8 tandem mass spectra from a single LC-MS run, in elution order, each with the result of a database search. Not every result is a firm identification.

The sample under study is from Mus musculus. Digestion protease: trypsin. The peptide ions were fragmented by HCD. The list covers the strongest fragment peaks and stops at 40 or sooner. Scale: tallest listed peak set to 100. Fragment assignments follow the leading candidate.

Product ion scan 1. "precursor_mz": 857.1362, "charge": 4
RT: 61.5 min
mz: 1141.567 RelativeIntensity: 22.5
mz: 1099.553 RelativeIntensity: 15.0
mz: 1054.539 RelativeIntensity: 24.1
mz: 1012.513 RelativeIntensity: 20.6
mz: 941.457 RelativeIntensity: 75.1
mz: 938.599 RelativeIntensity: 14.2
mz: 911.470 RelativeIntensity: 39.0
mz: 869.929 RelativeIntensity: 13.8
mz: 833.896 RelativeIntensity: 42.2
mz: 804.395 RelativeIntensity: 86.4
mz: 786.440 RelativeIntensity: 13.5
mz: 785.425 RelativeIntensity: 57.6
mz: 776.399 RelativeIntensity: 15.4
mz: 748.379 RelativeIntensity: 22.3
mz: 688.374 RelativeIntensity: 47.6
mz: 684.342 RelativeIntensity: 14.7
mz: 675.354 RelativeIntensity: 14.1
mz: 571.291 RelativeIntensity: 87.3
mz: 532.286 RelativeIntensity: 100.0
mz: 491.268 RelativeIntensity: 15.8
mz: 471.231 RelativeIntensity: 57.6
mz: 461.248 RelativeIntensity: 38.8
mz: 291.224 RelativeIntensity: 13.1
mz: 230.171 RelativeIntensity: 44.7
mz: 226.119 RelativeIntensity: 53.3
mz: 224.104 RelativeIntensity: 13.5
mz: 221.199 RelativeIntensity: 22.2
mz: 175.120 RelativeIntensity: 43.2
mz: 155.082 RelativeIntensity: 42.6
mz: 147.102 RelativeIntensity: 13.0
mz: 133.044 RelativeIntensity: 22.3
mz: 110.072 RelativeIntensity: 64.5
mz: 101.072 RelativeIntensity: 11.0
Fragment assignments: y1 +R = 175.120, y4 +TAN = 461.248, y5 +A = 532.286, y7 +GV = 688.374, y8 +P = 785.425, b3 +[+229.1629]-SSS = 491.268, b5 +PS = 675.354, b6 +E = 804.395, b7 +H = 941.457, b7++ = 471.231, b8 +L = 1054.539, b9 +S = 1141.567, b9++ = 571.291, b14++ = 833.896, y10-H3PO4 = 911.470, y11-H3PO4 = 1012.513, y12-H3PO4 = 1099.553, a6 = 776.399, internal PG = 155.082, internal PQ = 226.119, imm Q = 101.072, imm H = 110.072, imm C(cam) = 133.044, intact tag = 230.171
Possible sequences:
#1 [+229.1629]-SSSPSEHLSPQQDGVDTSC[+57.0215]STGS[+79.9663]PGVATANR 98%
Calculated monoisotopic mass: 3424.5041 Da
Precursor error: +3.4 ppm
Source protein: Sphingosine 1-phosphate receptor 5 (S1pr5, Q91X56)
Position in protein: 362-392

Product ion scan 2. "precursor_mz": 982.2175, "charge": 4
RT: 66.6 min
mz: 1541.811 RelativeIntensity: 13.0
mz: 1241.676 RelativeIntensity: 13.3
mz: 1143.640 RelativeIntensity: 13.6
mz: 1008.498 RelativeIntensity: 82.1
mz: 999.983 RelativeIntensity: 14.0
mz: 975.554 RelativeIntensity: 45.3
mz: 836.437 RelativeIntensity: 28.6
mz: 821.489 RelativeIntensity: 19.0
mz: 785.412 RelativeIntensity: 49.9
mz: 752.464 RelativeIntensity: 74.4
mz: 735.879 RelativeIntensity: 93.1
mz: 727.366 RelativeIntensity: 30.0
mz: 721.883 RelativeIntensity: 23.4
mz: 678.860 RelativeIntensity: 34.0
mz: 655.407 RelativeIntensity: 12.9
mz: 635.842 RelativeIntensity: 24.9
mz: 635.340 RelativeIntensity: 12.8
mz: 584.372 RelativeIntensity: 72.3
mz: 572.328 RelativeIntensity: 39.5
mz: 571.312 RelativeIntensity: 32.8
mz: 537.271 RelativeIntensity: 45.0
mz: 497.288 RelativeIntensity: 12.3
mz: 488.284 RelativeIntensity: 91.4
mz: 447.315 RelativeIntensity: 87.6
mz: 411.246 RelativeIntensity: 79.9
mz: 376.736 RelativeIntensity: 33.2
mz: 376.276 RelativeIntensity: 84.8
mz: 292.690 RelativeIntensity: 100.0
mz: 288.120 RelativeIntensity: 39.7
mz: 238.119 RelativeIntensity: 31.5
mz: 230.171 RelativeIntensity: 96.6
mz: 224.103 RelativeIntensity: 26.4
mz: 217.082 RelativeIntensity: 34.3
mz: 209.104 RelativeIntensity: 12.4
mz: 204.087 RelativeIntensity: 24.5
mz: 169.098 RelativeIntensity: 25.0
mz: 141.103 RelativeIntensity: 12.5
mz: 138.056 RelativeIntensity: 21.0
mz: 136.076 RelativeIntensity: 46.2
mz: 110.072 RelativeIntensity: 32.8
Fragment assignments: y1 +K[+229.1629] = 376.276, y2 +A = 447.315, y3 +H = 584.372, y3++ = 292.690, y4 +A = 655.407, y5 +P = 752.464, y5++ = 376.736, y8++ +PGS[+79.9663] = 537.271, b8++ = 571.312, b9++ +Q = 635.340, b10++ +S = 678.860, b11++ +N = 735.879, b12++ +V = 785.412, b16++ = 1008.498, y6-H3PO4 = 821.489, y6-H3PO4++ = 411.246, y8-H3PO4 = 975.554, y8-H3PO4++ = 488.284, y10-H3PO4 = 1143.640, y10-H3PO4++ = 572.328, b11-NH3++ = 727.366, b16-NH3++ = 999.983, internal PA-CO = 141.103, internal PA = 169.098, internal AH = 209.104, imm H = 110.072, imm Y = 136.076, intact tag = 230.171
Possible sequences:
#1 [+229.1629]-NRPETSLNQSNVTTEDM[+15.9949]YTNGSPAPGS[+79.9663]PAHAK[+229.1629] 90%
Calculated monoisotopic mass: 3924.8355 Da
Precursor error: +1.4 ppm
Source protein: 55 kDa erythrocyte membrane protein (Mpp1, P70290)
Position in protein: 31-62

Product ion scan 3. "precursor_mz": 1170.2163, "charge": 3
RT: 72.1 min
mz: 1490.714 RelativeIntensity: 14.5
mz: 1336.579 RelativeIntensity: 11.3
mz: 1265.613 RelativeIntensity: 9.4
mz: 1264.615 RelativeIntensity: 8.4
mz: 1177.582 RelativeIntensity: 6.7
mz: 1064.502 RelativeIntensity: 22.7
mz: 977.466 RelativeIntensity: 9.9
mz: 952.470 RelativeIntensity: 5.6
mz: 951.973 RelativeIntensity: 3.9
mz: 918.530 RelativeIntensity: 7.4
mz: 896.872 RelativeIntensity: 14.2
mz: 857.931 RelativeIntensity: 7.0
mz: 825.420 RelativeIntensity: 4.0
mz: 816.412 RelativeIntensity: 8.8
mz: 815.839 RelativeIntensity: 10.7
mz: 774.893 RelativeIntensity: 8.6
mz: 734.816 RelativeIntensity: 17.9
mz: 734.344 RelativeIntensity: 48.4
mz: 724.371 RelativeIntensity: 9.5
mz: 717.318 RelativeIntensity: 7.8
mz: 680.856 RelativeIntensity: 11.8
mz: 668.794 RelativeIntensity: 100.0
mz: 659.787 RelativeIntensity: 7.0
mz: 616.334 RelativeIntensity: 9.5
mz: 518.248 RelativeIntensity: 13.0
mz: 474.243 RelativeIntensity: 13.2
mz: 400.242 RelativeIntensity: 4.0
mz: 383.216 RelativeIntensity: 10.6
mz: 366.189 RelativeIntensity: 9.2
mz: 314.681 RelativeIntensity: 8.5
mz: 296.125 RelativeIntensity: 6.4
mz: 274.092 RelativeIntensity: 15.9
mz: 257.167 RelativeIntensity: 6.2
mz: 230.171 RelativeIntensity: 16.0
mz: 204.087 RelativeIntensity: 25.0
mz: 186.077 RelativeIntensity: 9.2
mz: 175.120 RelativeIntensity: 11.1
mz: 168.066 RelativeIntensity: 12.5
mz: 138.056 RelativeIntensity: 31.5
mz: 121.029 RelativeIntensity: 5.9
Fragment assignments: y1 +R = 175.120, y8 = 734.344, y11 +GSV = 977.466, y12 +S = 1064.502, y13 +I = 1177.582, y14 +S = 1264.615, y16 +PE = 1490.714, b2 +[+229.1629]-ED = 474.243, b4 +K[+229.1629]S = 918.530, b7++ +PSE = 616.334, b8++ +E = 680.856, b9++ +S = 724.371, b10++ +T = 774.893, b11++ +T = 825.420, y8-NH3 = 717.318, b11-H2O++ = 816.412, intact tag = 230.171, y14 M+1 = 1265.613
Possible sequences:
#1 [+229.1629]-EDK[+229.1629]SPSEESTTTTS[+79.9663]PESISGSVPSSGSSGR 55%
#2 [+229.1629]-EDK[+229.1629]SPSEESTT[+79.9663]TTSPESISGSVPSSGSSGR 20%
#3 [+229.1629]-EDK[+229.1629]SPSEESTTT[+79.9663]TSPESISGSVPSSGSSGR 5%
#4 [+229.1629]-EDK[+229.1629]SPSEESTTTT[+79.9663]SPESISGSVPSSGSSGR 5%
#5 something unlisted 15%
The fragments leave the site open.
Source protein: UV excision repair protein RAD23 homolog A (Rad23a, P54726)
Position in protein: 120-149

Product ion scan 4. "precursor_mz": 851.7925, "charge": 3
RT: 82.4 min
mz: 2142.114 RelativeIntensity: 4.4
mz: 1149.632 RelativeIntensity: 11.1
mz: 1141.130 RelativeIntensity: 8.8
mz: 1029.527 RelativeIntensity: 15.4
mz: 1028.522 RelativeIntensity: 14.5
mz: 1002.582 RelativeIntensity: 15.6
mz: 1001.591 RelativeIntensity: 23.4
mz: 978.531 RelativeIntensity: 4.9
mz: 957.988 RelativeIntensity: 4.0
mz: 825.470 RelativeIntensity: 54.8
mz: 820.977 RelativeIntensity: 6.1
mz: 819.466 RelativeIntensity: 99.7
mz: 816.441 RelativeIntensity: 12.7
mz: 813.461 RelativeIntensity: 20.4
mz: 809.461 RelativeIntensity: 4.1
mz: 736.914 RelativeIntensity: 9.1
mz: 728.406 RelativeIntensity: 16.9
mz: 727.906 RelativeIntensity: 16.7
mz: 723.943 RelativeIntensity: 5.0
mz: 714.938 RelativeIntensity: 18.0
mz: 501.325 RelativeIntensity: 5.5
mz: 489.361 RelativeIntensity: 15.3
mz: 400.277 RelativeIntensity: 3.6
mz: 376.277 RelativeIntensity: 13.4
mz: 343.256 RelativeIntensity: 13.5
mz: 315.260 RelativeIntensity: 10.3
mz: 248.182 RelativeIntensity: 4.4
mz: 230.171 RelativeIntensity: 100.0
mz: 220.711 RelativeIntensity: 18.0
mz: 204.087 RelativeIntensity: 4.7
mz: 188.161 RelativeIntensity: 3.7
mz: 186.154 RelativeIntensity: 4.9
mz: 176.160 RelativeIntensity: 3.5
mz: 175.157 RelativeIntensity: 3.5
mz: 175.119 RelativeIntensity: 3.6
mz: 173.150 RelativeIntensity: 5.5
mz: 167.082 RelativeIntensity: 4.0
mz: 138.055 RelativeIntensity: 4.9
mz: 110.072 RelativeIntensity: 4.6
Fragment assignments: y1 +K[+229.1629] = 376.277, y2 +L = 489.361, y7 = 1001.591, b1 +[+229.1629]-L = 343.256, b2 +G = 400.277, b3 +T = 501.325, b8 = 816.441, b10 +PD = 1028.522, b12-H3PO4++ = 727.906, a1 = 315.260, intact tag = 230.171, b12-H3PO4++ M+1 = 728.406, b10 M+1 = 1029.527
Possible sequences:
#1 [+229.1629]-LGTGGGGSPDK[+229.1629]S[+79.9663]PSAQELK[+229.1629] 90%
Calculated monoisotopic mass: 2552.3456 Da
Precursor error: +3.9 ppm
Source protein: E3 ubiquitin-protein ligase CHIP (Stub1, Q9WUD1)
Position in protein: 13-31

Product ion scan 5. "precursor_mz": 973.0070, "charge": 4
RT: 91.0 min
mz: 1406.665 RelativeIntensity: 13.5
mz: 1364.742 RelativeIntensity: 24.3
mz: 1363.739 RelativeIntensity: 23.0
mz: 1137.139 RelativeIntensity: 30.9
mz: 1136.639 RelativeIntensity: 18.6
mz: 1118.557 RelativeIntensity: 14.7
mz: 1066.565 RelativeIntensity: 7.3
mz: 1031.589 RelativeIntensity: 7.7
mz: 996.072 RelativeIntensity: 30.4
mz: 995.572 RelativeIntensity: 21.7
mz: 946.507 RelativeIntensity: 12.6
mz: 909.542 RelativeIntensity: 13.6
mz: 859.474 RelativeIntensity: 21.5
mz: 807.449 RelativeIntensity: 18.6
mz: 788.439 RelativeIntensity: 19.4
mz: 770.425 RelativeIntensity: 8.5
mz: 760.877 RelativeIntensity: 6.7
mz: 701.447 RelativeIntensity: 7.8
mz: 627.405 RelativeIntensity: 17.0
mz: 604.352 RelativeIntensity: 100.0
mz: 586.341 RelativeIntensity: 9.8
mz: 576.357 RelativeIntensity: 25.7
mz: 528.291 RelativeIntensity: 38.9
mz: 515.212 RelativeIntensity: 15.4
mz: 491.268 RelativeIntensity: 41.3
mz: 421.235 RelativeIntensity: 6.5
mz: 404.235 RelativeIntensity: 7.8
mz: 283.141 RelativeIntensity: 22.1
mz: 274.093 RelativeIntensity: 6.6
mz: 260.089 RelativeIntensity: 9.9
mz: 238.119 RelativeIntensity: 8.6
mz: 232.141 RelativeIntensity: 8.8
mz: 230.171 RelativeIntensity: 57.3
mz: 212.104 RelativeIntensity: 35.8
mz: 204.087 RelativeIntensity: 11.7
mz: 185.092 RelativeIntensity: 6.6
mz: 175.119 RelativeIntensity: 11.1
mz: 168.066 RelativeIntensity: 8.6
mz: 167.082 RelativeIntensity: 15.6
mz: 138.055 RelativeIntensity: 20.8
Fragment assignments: y1 +R = 175.119, y2 +G = 232.141, y5 +PQA = 528.291, b2 +[+229.1629]-SS = 404.235, b3 +S = 491.268, b4 +L = 604.352, b6 +PS = 788.439, b7 +A = 859.474, b8 +S = 946.507, b10 +GD = 1118.557, b13 +SSN = 1406.665, y8-H3PO4 = 807.449, y11-H3PO4 = 1066.565, y14-H3PO4 = 1363.739, y18-H3PO4++ = 995.572, y21-H3PO4++ = 1136.639, b4-H2O = 586.341, b6-H2O = 770.425, a4 = 576.357, internal PS-H2O = 167.082, internal PS = 185.092, internal PN = 212.104, internal SGD = 260.089, internal PNA = 283.141, internal PSASGD = 515.212, internal PATK[+229.1629] = 627.405, intact tag = 230.171, y18-H3PO4++ M+1 = 996.072, y21-H3PO4++ M+1 = 1137.139, y14-H3PO4 M+1 = 1364.742
Possible sequences:
#1 [+229.1629]-SSSLPSASGDSSNLPNAPATK[+229.1629]PSIASTPLS[+79.9663]PQAGR 85%
#2 something unlisted 15%
Calculated monoisotopic mass: 3887.9672 Da
Precursor error: +8.1 ppm

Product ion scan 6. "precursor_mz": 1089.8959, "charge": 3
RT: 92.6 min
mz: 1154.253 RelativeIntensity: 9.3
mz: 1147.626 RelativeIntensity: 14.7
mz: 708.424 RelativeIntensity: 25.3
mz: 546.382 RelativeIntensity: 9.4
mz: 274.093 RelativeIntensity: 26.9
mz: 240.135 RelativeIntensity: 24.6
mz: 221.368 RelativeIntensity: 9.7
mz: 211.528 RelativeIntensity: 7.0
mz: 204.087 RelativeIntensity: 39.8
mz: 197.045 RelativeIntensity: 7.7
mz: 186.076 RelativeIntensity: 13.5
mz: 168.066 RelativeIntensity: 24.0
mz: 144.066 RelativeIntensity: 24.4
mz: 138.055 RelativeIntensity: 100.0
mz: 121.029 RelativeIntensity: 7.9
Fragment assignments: y3 +AVK[+229.1629] = 546.382, b6 = 708.424, b11 = 1147.626
Possible sequences:
#1 [+229.1629]-APAPAAPAAAEPQAEAPAAAASSEQS[+79.9663]VAVK[+229.1629] 25%
#2 [+229.1629]-APAPAAPAAAEPQAEAPAAAAS[+79.9663]SEQSVAVK[+229.1629] 15%
#3 [+229.1629]-APAPAAPAAAEPQAEAPAAAASS[+79.9663]EQSVAVK[+229.1629] 15%
#4 something unlisted 45%
The fragments leave the site open.

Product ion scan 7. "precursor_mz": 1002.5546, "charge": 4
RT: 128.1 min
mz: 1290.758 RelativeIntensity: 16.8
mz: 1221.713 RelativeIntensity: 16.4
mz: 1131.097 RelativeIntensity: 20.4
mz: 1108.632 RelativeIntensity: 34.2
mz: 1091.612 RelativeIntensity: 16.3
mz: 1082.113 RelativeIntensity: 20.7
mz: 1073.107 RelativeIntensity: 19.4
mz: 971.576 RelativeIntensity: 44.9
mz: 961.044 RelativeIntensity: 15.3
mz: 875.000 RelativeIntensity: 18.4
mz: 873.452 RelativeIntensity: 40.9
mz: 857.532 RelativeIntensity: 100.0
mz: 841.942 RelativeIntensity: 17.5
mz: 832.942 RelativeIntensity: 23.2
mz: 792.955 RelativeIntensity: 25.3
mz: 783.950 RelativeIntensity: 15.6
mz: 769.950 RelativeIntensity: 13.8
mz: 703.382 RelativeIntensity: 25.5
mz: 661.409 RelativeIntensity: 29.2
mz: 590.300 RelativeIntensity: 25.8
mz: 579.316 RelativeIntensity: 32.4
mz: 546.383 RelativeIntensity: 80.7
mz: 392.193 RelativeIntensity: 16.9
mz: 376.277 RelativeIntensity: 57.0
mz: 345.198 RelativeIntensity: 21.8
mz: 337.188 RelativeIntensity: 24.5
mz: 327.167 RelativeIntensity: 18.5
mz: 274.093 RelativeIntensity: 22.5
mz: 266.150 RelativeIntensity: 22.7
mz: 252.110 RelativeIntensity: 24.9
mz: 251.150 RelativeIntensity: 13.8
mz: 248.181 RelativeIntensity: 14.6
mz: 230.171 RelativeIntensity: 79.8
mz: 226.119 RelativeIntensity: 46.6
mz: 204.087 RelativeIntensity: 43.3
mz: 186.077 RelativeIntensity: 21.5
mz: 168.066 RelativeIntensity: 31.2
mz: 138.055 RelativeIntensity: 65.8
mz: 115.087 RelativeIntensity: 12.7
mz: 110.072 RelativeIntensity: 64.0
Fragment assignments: y1 +K[+229.1629] = 376.277, y3 +GI = 546.383, y4 +D = 661.409, y6 +PV = 857.532, y7 +N = 971.576, y8 +H = 1108.632, y9 +I = 1221.713, y8-NH3 = 1091.612, b12-NH3++ = 832.942, internal PPA = 266.150, internal PQT = 327.167, internal PPAA = 337.188, internal PPAALE = 579.316, imm H = 110.072, intact tag = 230.171
Possible sequences:
#1 [+229.1629]-NSSAITS[+79.9663]PK[+229.1629]GSLPPAALEPQTTVIHNPVDGIK[+229.1629] 20%
#2 [+229.1629]-NSSAIT[+79.9663]SPK[+229.1629]GSLPPAALEPQTTVIHNPVDGIK[+229.1629] 10%
#3 [+229.1629]-NSS[+79.9663]AITSPK[+229.1629]GSLPPAALEPQTTVIHNPVDGIK[+229.1629] 10%
#4 [+229.1629]-NS[+79.9663]SAITSPK[+229.1629]GSLPPAALEPQTTVIHNPVDGIK[+229.1629] 10%
#5 something unlisted 50%
The fragments leave the site open.

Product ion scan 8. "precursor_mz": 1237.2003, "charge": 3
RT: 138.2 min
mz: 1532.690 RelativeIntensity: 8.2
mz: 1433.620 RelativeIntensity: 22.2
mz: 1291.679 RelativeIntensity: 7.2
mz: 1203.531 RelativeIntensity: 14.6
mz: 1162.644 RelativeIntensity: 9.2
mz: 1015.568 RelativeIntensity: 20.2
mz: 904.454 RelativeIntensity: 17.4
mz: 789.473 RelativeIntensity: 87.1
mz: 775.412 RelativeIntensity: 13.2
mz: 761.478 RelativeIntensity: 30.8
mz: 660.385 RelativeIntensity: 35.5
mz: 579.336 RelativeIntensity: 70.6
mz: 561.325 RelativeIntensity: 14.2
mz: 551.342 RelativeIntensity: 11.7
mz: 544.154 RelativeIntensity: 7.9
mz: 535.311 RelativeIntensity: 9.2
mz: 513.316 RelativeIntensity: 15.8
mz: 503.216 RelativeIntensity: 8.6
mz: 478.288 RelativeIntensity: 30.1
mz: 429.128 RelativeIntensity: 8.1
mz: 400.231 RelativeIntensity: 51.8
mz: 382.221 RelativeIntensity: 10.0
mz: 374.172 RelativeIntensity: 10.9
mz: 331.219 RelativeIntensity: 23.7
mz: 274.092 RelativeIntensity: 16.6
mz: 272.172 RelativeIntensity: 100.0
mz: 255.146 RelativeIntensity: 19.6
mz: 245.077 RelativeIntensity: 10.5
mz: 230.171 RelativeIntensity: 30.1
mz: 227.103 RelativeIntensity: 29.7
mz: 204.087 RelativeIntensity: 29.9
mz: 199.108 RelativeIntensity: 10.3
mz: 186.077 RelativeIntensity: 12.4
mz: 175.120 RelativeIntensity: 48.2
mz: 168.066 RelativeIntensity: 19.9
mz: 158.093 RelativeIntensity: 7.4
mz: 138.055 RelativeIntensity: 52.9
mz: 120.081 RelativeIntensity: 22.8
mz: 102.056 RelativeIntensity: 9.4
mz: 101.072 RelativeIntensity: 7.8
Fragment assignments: y1 +R = 175.120, y2 +P = 272.172, y3 +Q = 400.231, y4 +I = 513.316, y5 +F = 660.385, y6 +D = 775.412, y7 +E = 904.454, b1 +[+229.1629]-T = 331.219, b2 +F = 478.288, b3 +T = 579.336, b5 +PL = 789.473, b7 +PE = 1015.568, b8 +F = 1162.644, b9 +E = 1291.679, y1-NH3 = 158.093, y2-NH3 = 255.146, y3-H2O = 382.221, y10-H3PO4 = 1203.531, y12-H3PO4 = 1433.620, y13-H3PO4 = 1532.690, b3-H2O = 561.325, a3 = 551.342, a5 = 761.478, internal TP = 199.108, internal PE = 227.103, internal DE = 245.077, internal PEF = 374.172, internal PEFE = 503.216, imm Q = 101.072, imm E = 102.056, imm F = 120.081, intact tag = 230.171
Possible sequences:
#1 [+229.1629]-TFTPLPEFEQDEDDGEVTEDS[+79.9663]DEDFIQPR 95%
Calculated monoisotopic mass: 3708.5719 Da
Precursor error: +1.9 ppm
Source protein: E3 ubiquitin-protein ligase TRIM33 (Trim33, Q99PP7)
Position in protein: 1100-1128